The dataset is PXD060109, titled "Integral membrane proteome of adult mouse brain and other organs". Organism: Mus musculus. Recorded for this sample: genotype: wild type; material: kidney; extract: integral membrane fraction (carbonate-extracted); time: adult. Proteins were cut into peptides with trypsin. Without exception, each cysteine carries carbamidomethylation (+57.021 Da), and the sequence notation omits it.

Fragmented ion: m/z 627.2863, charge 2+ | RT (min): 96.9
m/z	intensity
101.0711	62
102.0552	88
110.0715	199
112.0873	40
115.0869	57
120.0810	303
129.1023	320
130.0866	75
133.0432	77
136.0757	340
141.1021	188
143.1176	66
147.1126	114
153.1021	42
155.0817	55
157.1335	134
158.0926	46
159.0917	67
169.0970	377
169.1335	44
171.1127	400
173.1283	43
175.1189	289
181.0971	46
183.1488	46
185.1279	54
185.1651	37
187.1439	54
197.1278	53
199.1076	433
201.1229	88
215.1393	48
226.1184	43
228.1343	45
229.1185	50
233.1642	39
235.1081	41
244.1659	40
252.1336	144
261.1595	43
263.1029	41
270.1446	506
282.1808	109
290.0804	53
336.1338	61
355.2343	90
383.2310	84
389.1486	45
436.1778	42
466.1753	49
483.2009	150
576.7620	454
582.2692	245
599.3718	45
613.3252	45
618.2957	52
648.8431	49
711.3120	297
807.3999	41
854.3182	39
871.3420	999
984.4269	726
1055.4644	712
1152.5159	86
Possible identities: unknown
Observed mass: 1252.558 Da